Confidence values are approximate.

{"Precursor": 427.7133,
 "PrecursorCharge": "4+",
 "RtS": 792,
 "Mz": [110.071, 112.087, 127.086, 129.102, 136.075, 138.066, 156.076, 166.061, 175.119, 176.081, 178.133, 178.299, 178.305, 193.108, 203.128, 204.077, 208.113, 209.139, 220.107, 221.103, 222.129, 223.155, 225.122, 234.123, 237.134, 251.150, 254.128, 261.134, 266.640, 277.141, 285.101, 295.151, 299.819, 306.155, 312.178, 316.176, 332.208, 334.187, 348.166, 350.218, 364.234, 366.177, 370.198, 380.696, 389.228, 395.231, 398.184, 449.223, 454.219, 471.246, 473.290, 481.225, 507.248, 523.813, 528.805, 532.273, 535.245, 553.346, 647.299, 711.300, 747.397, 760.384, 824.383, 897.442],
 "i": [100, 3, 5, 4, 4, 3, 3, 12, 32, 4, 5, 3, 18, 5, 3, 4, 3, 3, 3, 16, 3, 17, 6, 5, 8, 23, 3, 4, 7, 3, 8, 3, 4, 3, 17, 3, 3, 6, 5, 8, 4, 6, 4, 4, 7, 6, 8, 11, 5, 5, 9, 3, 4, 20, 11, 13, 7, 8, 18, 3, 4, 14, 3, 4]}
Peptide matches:
- M[Oxidation]HLHIVHLDM[Oxidation]HHR: 0.99
PTMs: oxidation on M1 and oxidation on M10
Matched intensity: 56%
Bonds covered: 9 of 12
From protein: Cubilin (O3P69_001286, A0AAW0URK2)
Protein positions: 2432-2444
Measured neutral mass: 1706.824 Da
Order not shown by the fragments: M1-H2, I5-V6, D9-M10
Identified fragments: 110.071: imm. H; 112.087: imm. R-NH3; 175.119: y1; 221.103: b2-CH4SO; 225.122: y3^2; 285.101: b2; 295.151: y2-NH3; 312.178: y2; 334.187: b3-CH4SO; 350.218: internal HIV; 364.234: internal LHI; 366.177: internal HLD; 398.184: b3; 449.223: y7-CH4SO^2; 471.246: b4-CH4SO; 481.225: y7^2; 507.248: a4; 532.273: y4-CH4SO; 535.245: b4; 647.299: y5-CH4SO; 711.300: y5; 747.397: b6; 760.384: y6-CH4SO; 824.383: y6; 897.442: y7-CH4SO

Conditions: The sample is from Scylla paramamosain. Proteolysis was carried out with trypsin. Measured on Orbitrap Fusion Lumos (HCD).